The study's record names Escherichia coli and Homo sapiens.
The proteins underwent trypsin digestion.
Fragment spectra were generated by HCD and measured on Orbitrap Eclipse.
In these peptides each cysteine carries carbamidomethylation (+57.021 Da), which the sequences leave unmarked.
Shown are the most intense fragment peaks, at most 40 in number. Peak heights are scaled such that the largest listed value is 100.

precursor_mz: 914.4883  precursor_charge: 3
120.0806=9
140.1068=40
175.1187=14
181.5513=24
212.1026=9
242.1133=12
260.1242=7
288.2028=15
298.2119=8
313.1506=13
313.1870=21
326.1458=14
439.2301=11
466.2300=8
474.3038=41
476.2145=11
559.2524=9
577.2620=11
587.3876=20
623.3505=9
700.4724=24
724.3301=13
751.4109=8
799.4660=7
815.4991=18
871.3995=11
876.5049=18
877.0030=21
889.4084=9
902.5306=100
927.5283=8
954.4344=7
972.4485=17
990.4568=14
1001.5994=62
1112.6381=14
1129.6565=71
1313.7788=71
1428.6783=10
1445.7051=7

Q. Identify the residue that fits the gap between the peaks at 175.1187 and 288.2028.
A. A gap of 113.0841 fits leucine or isoleucine (L/I), residue mass 113.0841.

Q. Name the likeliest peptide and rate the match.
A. TGTAYTFFTPNNIK(prop)QVSDLISVLR
Estimated probability: 0.90

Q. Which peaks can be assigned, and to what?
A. imm. F 120.0806, y1 175.1187, int(PN) 212.1026, b3-H2O 242.1133, b3 260.1242, y2 288.2028, int(IK(prop)) 298.2119, b4-H2O 313.1506, int(K(prop)Q) 313.1870, int(PNN) 326.1458, int(PNNI) 439.2301, y4 474.3038, b5-H2O 476.2145, int(YTFF) 559.2524, b6-H2O 577.2620, y5 587.3876, int(PNNIK(prop)) 623.3505, y6 700.4724, b7-H2O 724.3301, int(PNNIK(prop)Q) 751.4109, y7 815.4991, b8-H2O 871.3995, y15++ 876.5049, y15++ 13C 877.0030, b8 889.4084, y8 902.5306, b9-H2O 972.4485, b9 990.4568, y9 1001.5994, y10-NH3 1112.6381, y10 1129.6565, y11 1313.7788, b13 1428.6783